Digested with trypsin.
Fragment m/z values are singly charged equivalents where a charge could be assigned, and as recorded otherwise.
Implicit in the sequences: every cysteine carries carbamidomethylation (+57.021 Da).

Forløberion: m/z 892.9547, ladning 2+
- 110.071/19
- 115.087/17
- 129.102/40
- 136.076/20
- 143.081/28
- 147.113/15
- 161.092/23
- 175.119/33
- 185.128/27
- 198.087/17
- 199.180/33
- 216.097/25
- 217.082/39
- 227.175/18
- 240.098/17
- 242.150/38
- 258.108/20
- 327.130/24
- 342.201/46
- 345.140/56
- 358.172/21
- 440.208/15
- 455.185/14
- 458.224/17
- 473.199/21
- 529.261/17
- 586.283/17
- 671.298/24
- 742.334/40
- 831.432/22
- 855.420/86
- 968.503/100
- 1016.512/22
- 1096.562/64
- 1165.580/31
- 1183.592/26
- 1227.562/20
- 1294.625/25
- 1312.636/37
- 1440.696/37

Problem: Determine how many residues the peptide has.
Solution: 17 residues in total.

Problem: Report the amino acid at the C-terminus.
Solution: Alanine [A].

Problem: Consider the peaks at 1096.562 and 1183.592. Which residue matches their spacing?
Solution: A residue mass of 87.032, that of serine (S), matches the observed gap of 87.030.

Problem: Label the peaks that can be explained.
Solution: 161.09 (y2 +AA) | 358.17 (b3 +KDN) | 671.30 (b6 +PSE) | 742.33 (b7 +A) | 855.42 (b8 +L) | 968.50 (b9 +I) | 1096.56 (b10 +Q) | 1183.59 (b11 +S) | 1312.64 (b12 +E) | 1440.70 (b13 +Q) | 143.08 (y2-H2O) | 1165.58 (b11-H2O) | 1294.63 (b12-H2O) | 185.13 (int(AL)) | 198.09 (int(QS-H2O)) | 199.18 (int(LI-CO)) | 216.10 (int(QS)) | 217.08 (int(SE)) | 227.18 (int(LI)) | 240.10 (int(EQ-H2O)) | 242.15 (int(IQ)) | 258.11 (int(EQ)) | 327.13 (int(DNP)) | 345.14 (int(QSE)) | 458.22 (int(IQSE)) | 473.20 (int(QSEQ))

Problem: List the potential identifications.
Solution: KDNPSEALIQSEQIAAA, 0.99

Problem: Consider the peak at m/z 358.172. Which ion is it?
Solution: Peak m/z 358.172 -> b3: the first 3 residues (KDN), charge 1+.

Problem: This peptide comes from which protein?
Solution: SFRICE_003853 (LOC118261866, A0A2H1VC79, Spodoptera frugiperda), residues 270 to 286 (other genes whose proteins hold it: 1).

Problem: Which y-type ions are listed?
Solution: y2.